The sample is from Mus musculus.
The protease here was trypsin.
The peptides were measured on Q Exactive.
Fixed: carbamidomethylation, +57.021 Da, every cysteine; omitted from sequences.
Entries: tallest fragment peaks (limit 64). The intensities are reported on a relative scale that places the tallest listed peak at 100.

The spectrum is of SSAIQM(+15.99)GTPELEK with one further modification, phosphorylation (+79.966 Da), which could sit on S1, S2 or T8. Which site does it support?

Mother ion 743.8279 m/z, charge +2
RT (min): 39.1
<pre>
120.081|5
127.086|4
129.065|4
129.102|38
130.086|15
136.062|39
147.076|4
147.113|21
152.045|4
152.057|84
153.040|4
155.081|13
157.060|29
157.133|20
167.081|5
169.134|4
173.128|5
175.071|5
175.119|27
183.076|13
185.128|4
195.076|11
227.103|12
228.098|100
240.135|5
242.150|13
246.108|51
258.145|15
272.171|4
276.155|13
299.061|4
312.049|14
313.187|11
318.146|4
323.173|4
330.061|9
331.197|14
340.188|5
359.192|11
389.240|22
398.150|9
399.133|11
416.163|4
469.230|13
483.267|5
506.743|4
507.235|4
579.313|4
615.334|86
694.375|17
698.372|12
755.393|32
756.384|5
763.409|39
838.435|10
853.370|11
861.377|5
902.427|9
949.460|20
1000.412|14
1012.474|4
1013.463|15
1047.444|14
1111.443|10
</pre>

The modification is assigned to T8: SSAIQM(+15.99)GT(+79.97)PELEK. Checked against b3 at 246.108, b4 at 359.192 and y8 at 1000.412: T8 fits, no fit for S2. Placement on T8 fits b3 at 246.108, b4 at 359.192 and y8 at 1000.412; placement on S1 does not.

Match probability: 0.99
Annotated peaks:
129.10	y1-18
130.09	y1-17
147.08	a2
147.11	y1
157.06	b2-18
157.13	int(AI-28)
175.07	b2
185.13	int(AI)
227.10	int(PE)
228.10	b3-18
242.15	int(IQ)
246.11	b3
258.15	y2-18
276.16	y2
313.19	int(AIQ)
331.20	a4
340.19	int(PEL)
359.19	b4
389.24	y3
469.23	int(PELE)
615.33	y5
698.37	y6-98
755.39	y7-98
853.37	y7
902.43	y8-98
1000.41	y8
1111.44	y9-17